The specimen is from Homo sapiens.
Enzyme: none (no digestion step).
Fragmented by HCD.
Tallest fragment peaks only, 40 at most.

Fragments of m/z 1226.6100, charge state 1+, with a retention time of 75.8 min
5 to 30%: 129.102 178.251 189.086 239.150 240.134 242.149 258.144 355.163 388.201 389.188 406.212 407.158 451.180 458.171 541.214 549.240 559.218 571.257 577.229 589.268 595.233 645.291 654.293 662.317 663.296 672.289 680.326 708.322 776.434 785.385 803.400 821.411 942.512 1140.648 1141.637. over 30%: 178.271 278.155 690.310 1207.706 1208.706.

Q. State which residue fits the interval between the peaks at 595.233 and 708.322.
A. Difference 113.089, in line with leucine or isoleucine (L/I) (residue mass 113.084).

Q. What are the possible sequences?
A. TSFDGSLIQKM - 0.99

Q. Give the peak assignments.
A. {"189.086": "b2", "240.134": "GSL-H2O internal", "258.144": "GSL internal", "278.155": "y2", "388.201": "y3-H2O", "406.212": "y3", "407.158": "SFDG internal", "451.180": "b4", "577.229": "b6-H2O", "595.233": "b6", "680.326": "a7", "690.310": "b7-H2O", "708.322": "b7", "776.434": "y7", "803.400": "b8-H2O", "821.411": "b8"}

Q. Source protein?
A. Transcriptional regulator Kaiso (ZBTB33, Q86T24), residues 365 to 375.